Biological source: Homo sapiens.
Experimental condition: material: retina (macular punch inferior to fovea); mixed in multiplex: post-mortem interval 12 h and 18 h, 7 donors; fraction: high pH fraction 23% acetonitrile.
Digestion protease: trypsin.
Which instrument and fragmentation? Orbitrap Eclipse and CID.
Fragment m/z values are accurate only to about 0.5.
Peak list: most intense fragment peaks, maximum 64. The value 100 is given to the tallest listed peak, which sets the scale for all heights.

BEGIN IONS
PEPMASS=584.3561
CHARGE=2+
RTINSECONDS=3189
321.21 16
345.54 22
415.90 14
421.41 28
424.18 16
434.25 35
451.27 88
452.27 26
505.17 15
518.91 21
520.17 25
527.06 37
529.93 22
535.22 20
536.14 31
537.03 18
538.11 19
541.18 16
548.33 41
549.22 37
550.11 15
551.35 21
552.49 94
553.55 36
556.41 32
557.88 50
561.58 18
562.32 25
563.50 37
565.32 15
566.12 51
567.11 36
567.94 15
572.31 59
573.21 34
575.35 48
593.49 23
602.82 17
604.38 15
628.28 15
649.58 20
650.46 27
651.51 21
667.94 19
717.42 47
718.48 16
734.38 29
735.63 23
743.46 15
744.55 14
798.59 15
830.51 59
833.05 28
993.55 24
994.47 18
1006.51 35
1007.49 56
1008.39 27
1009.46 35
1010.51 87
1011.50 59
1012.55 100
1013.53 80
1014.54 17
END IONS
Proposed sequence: (tmtpro)-EVAILYR - 90%
Modified residues: a TMTpro tag on the N-terminus | Elemental formula: C48[13C]7H91N11[15N]2O14 | Backbone bonds with an ion: 5 of 6 | Protein match: E3 ubiquitin-protein ligase RNF213 (RNF213, Q63HN8) | Residues: 4378-4384 | Residues whose order the peaks leave open: V2-A3
Peak assignments: {"y3": 451.27, "b5": 830.51, "parent-H2O^2": 575.35, "b4": 717.42, "b1": 434.25, "y6": 734.38, "y3 isotope": 452.27, "b6": 993.55, "b6 isotope": 994.47, "y2-NH3": 321.21, "b4 isotope": 718.48, "b3": 604.38, "a2": 505.17}